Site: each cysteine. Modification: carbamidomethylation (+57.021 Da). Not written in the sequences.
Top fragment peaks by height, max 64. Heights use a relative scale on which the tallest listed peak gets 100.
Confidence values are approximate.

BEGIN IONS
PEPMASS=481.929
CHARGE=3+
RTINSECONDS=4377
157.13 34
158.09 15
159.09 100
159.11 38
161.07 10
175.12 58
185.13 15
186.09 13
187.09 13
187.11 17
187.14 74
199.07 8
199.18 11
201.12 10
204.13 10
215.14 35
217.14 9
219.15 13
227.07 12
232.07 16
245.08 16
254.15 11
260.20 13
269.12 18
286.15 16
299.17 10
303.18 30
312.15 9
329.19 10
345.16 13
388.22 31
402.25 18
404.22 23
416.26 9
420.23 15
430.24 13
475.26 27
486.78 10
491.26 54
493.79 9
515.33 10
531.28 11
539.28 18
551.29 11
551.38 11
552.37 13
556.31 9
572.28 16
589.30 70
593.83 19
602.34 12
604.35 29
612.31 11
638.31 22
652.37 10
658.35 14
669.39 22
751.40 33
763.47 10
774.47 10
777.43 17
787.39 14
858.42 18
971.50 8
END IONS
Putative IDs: {"KELANLWNATQR": "99%"}
Mods: none
Theoretical neutral mass: 1442.7630 Da
Explained intensity: 33%
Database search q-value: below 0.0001
From protein: SsrA-binding protein (smpB, Q5LLW5)
Precursor neutral mass: 1442.765 Da
Peak annotations: 159.09 (imm W) | 589.30 (y5+) | 175.12 (y1+) | 303.18 (y2+) | 475.26 (y4+) | 404.22 (y3+) | 669.39 (b6+) | 539.28 (b5-NH3+) | 572.28 (y5-NH3+) | 286.15 (y2-NH3+) | 158.09 (y1-NH3+) | 652.37 (b6-NH3+) | 299.17 (int LAN) | 556.31 (b5+)

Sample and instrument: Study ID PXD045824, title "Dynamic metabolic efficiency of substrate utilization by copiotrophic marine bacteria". The study covers Alteromonas macleodii and Ruegeria pomeroyi DSS-3. The sample: strain: DSS-3; material: cells; medium: glucose + acetate. Digestion of the proteins employed trypsin. MS instrument: Orbitrap Fusion.